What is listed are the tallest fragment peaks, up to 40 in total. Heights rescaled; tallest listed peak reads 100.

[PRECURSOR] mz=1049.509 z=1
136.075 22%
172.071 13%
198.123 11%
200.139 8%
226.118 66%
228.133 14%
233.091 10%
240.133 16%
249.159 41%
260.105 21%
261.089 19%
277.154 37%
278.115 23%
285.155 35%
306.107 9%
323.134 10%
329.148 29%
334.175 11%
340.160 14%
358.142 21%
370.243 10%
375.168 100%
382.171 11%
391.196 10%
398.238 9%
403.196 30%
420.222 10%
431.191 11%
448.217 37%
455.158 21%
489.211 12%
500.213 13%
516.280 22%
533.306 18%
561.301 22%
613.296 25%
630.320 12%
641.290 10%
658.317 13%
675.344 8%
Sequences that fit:
1. YLGNINPQM, 0.99
Formula: C46H72N12O14S; Backbone bonds with an ion: 6 of 8; From protein: U2 snRNP-associated SURP motif-containing protein (U2SURP, O15042); Order not fixed by the main ion series: Y1-L2, Q8-M9
Peak identities:
136.075  imm Y
172.071  internal GN
198.123  internal PQ-CO
200.139  internal NI-CO
226.118  internal PQ
228.133  internal NI
249.159  a(2)
260.105  y(2)-H2O
277.154  b(2)
278.115  y(2)
285.155  internal LGN
334.175  b(3)
340.160  internal NPQ
375.168  y(3)
398.238  internal LGNI
420.222  a(4)
431.191  b(4)-NH3
448.217  b(4)
489.211  y(4)
533.306  a(5)
561.301  b(5)
658.317  b(6)-NH3
675.344  b(6)

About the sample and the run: The study looks for mycobacterial peptides presented by HLA molecules on THP-1 macrophages infected with BCG, to find new tuberculosis vaccine antigens. HLA class I (W6/32) peptides were eluted from infected cells under several conditions (live or heat-killed BCG, with or without IFN-gamma plus anti-IL10, harvested at 1 or 7 days). Each sample was split into two HPLC fraction pools. The sample: organism: Homo sapiens infected with Mycobacterium bovis BCG; strain: THP-1; material: macrophage-like cells (PMA-differentiated); treatment: infection with BCG-GFP; extract: HLA class I-bound peptides (W6/32 immunoprecipitation); fraction: pooled odd HPLC fractions. The workflow contained no protease digestion step. Mass spectrometer: Orbitrap Fusion Lumos.